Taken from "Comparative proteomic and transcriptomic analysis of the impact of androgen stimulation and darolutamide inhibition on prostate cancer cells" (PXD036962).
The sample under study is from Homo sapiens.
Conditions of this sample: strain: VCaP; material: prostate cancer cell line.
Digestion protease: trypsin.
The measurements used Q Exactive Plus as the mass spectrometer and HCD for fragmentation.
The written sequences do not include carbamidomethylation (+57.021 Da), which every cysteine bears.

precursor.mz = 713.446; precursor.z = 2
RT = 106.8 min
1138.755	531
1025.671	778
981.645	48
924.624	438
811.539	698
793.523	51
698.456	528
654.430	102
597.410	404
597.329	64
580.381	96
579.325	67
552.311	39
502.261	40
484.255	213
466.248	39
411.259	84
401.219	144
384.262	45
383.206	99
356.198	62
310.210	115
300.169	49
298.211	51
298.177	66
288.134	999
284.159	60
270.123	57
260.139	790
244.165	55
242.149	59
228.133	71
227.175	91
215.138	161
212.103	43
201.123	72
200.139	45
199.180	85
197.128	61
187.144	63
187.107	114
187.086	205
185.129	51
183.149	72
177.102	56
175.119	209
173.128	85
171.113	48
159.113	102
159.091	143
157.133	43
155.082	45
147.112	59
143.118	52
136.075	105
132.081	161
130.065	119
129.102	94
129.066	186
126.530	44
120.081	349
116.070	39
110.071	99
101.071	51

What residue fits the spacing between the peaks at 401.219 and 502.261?
Delta = 101.042; match: threonine (T) (residue mass 101.048).

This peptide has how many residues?
Length: 12 residues.

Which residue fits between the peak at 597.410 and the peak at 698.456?
Gap 101.046: threonine (T), residue mass 101.048.

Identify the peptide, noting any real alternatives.
TWLTLLTPVLIR
Probability: 99%

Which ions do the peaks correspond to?
imm. W = 159.091 | y1 = 175.119 | LT-CO internal = 187.144 | PV internal = 197.128 | LL-CO internal = 199.180 | LT internal = 215.138 | LL internal = 227.175 | a2 = 260.139 | b2-H2O = 270.123 | b2 = 288.134 | TPV internal = 298.177 | WL internal = 300.169 | PVL internal = 310.210 | b3-H2O = 383.206 | y3-NH3 = 384.262 | b3 = 401.219 | LTPV internal = 411.259 | b4-H2O = 484.255 | b4 = 502.261 | y5-NH3 = 580.381 | y5 = 597.410 | y6 = 698.456 | y7-H2O = 793.523 | y7 = 811.539 | y8 = 924.624 | y9 = 1025.671 | y10 = 1138.755